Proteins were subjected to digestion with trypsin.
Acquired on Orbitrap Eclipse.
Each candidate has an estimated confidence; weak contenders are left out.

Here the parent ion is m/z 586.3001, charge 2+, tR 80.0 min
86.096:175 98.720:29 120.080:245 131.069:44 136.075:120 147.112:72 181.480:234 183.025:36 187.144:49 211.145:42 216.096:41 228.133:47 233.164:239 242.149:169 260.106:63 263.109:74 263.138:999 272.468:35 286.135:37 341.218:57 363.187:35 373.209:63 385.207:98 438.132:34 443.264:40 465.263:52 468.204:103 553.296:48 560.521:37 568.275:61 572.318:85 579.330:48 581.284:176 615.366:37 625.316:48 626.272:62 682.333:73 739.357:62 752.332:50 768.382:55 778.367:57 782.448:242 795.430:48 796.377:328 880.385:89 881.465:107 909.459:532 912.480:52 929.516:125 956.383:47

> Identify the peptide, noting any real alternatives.
VC[Carbamidomethyl]AHITNIPF
Probability correct: 99%

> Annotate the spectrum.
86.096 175 Imm-L/I
98.720 29 ?
120.080 245 Imm-F
131.069 44 ?
136.075 120 ?
147.112 72 ?
181.480 234 ?
183.025 36 ?
187.144 49 ?
211.145 42 IP internal
216.096 41 TN internal
228.133 47 NI internal
233.164 239 ?
242.149 169 ?
260.106 63 b_2
263.109 74 ?
263.138 999 y_2
272.468 35 ?
286.135 37 ?
341.218 57 ?
363.187 35 ?
373.209 63 ?
385.207 98 ?
438.132 34 ?
443.264 40 ?
465.263 52 ?
468.204 103 b_4
553.296 48 ?
560.521 37 ?
568.275 61 ?
572.318 85 ?
579.330 48 ?
581.284 176 b_5
615.366 37 ?
625.316 48 ?
626.272 62 ?
682.333 73 b_6
739.357 62 ?
752.332 50 ?
768.382 55 a_7
778.367 57 b_7-H2O
782.448 242 ?
795.430 48 ?
796.377 328 b_7
880.385 89 ?
881.465 107 a_8
909.459 532 b_8
912.480 52 ?
929.516 125 ?
956.383 47 ?